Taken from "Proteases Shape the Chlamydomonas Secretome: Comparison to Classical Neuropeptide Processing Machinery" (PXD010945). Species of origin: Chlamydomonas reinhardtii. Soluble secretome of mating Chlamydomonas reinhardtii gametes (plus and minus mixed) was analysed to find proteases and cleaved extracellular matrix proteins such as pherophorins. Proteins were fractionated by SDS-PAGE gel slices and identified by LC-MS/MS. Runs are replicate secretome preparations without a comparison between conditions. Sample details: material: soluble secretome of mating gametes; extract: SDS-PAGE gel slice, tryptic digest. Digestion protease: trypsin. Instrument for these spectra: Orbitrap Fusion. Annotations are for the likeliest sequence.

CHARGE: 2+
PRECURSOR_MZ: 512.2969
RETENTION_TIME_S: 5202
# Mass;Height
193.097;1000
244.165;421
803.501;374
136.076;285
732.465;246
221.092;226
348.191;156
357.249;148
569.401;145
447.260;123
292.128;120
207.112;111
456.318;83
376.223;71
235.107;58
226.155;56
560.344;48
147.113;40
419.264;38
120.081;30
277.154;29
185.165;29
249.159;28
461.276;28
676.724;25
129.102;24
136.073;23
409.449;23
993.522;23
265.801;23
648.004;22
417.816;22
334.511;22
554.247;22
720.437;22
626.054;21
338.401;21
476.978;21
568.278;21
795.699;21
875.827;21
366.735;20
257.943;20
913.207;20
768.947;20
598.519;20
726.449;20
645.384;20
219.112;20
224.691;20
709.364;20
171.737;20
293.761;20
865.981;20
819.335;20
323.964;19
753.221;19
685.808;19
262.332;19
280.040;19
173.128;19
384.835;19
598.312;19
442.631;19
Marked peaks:
147.113	y1
244.165	y2
357.249	y3
456.318	y4
569.401	y5
732.465	y6
366.735	y6^2
803.501	y7
221.092	b2
292.128	b3
568.278	b5
129.102	y1-18
226.155	y2-18
193.097	a2
207.112	YA-28 internal
235.107	YA internal
249.159	YL-28 internal
277.154	YL internal
348.191	AYL internal
376.223	YLV internal
447.260	AYLV internal
136.076	Y immonium
Assignment: GYAYLVLPK 99%
PTMs: none; Elemental formula: C51H78N10O12; Theoretical neutral mass: 1022.5801 Da; Precursor error: -0.8 ppm; Explained intensity: 80%; Bond coverage: 7 of 8; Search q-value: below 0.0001; From protein: CHRD domain-containing protein (CHLRE_12g533150v5, A8IVS3); Organism: Chlamydomonas reinhardtii; Order not fixed by the main ion series: G1-Y2